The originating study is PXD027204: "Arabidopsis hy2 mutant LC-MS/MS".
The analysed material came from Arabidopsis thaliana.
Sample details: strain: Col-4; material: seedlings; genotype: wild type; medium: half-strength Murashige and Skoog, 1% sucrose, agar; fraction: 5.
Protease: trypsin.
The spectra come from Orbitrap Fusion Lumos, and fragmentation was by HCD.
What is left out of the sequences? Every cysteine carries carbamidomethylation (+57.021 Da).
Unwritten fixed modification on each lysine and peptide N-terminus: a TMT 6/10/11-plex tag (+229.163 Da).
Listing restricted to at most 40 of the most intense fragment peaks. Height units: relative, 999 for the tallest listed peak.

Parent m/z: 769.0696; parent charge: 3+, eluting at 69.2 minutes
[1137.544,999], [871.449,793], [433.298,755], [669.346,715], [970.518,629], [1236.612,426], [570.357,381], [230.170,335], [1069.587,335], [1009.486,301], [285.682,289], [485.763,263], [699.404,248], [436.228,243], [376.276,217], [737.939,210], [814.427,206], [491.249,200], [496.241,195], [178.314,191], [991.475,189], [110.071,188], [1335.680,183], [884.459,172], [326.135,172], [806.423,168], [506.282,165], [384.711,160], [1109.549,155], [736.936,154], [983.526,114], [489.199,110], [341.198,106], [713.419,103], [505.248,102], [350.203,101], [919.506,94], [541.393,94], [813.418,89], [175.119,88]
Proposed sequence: FEYVN[-17.0265]GSQVVVGDEHGK (prob. 70%) or none of these (prob. 30%)
Precursor neutral mass: 2304.187 Da
Annotation: 110.071 immonium H | 230.170 cleaved tag | 285.682 y(3)^2 | 341.198 y(4)-H2O^2 | 350.203 y(4)^2 | 376.276 y(1) | 433.298 y(2) | 436.228 y(6)^2 | 485.763 y(7)^2 | 489.199 EYVN[-17.0265] internal | 506.282 b(2) | 570.357 y(3) | 669.346 b(3) | 699.404 y(4) | 814.427 y(5) | 871.449 y(6) | 970.518 y(7) | 991.475 b(7)-H2O | 1009.486 b(7) | 1069.587 y(8) | 1109.549 a(8) | 1137.544 b(8) | 1236.612 b(9) | 1335.680 b(10)